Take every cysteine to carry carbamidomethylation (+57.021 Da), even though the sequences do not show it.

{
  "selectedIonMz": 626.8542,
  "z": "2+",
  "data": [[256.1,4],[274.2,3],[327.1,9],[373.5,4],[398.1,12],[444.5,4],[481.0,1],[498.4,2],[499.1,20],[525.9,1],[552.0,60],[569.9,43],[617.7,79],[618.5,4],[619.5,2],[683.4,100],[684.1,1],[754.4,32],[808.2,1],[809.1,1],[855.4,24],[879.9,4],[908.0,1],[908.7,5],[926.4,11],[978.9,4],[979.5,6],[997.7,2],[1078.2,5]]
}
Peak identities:
y2	274.2
y3	373.5
y4	444.5
y7	683.4
y8	754.4
y9	855.4
y10	926.4
y11	997.7
b4	327.1
b5	398.1
b6	499.1
y10-H2O	908.7
precursor-H2O++	617.7
Best candidate: [+42.0106]-AAAAATAPAAAVVR (confidence 99%)
Modified residues: acetylation on the N-terminus
Elemental formula: C54H93N17O17
Calculated mass: 1251.6935 Da
Error: +0.2 ppm
Share of listed intensity explained: 68%
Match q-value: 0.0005
From protein: Probable aldo-keto reductase 3 (Os04g0339400, Q7XQ45)
Protein positions: 2-15
Order taken from the database: A1-A3, P8-A10, V13-R14

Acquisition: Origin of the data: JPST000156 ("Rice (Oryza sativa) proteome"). The specimen is from Oryza sativa. Shotgun proteogenomics of undifferentiated cultured rice cells to build a proteome database that maps peptides to the rice genome and finds novel gene features. Tryptic digests were analysed unfractionated or after strong cation exchange or isoelectric focusing fractionation. Proteolytic enzyme: trypsin. Run on LTQ Orbitrap. Fragments were measured at unit resolution, so match them within 0.5 m/z.